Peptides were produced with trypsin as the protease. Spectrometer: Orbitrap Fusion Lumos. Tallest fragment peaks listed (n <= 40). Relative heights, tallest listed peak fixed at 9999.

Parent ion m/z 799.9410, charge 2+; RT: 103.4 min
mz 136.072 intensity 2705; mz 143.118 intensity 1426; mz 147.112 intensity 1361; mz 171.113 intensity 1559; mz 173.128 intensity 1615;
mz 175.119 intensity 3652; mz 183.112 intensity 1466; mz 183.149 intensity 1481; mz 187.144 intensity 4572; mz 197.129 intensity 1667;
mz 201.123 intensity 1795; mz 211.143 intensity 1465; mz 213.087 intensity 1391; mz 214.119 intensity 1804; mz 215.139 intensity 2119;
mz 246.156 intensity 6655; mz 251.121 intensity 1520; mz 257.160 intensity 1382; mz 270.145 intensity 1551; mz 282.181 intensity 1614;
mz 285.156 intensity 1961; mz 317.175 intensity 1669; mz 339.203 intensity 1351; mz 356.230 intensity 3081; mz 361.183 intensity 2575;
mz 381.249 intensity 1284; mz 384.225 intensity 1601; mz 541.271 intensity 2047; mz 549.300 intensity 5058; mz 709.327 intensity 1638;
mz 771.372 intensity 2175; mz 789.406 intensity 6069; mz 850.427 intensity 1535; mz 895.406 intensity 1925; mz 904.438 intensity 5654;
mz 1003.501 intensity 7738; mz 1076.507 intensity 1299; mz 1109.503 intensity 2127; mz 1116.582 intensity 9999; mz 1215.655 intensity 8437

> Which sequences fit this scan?
  GLGGVVLVDLSLDDAR | 0.99

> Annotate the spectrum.
175.119 y1 | 246.156 y2 | 361.183 y3 | 789.406 y7 | 904.438 y8 | 1003.501 y9 | 1116.582 y10 | 1215.655 y11 | 171.113 b2 | 285.156 b4 | 384.225 b5 | 143.118 a2 | 257.160 a4 | 356.230 a5 | 173.128 int(LS-CO) | 183.112 int(LS-H2O) | 201.123 int(LS) | 214.119 int(GGV)

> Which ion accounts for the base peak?
That peak, m/z 1116.582, is y10: the last 10 residues (LVDLSLDDAR), charge 1+.

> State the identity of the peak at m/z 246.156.
Peak m/z 246.156 -> y2: the last 2 residues (AR), charge 1+.

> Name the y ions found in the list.
y1, y2, y3, y7, y8, y9, y10 and y11.